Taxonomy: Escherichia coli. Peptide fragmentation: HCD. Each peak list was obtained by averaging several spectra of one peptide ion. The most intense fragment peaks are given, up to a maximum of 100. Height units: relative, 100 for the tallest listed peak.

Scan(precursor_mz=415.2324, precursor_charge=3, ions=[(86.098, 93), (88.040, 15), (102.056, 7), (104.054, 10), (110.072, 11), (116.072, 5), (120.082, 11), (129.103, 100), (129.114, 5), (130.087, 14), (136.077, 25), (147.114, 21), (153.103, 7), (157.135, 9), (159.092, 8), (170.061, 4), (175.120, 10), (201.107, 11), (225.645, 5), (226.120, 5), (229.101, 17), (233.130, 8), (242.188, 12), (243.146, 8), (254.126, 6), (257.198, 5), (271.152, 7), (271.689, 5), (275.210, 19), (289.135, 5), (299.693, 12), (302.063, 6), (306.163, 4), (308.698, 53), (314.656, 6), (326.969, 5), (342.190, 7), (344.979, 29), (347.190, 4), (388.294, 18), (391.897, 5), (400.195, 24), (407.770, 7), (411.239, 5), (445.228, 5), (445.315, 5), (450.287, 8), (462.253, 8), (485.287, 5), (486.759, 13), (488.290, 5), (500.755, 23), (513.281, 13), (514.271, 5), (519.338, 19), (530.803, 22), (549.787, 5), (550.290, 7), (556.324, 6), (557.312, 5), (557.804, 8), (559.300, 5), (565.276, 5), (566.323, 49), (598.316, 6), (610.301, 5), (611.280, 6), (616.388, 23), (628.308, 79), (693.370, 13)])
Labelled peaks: immonium L/I at 86.098, immonium D at 88.040, immonium E at 102.056, immonium M at 104.054, y1-H2O at 129.103, immonium R at 129.114, y1-NH3 at 130.087, y1 at 147.114, internal-PM-CO at 201.107, internal-PM at 229.101, internal-IK at 242.188, b2-NH3 at 254.126, y2-H2O at 257.198, b2 at 271.152, y2 at 275.210, y5 2+ at 308.698, b5 2+ at 314.656, internal-PMI at 342.190, y3 at 388.294, b3 at 400.195, a4 at 485.287, b4 at 513.281, internal-RELD at 514.271, y4 at 519.338, y9-H2O 2+ at 556.324, b5-H2O at 610.301, b5-NH3 at 611.280, y5 at 616.388, b5 at 628.308
Assignment: NRELDPMIKK (0.99)
PTMs: none | Theoretical neutral mass: 1242.6754 Da | Share of listed intensity explained: 60% | Bond coverage: 8 of 9 | Protein match: Formate acetyltransferase 1 (pflB, P09373) | Order not shown by the fragments: N1-R2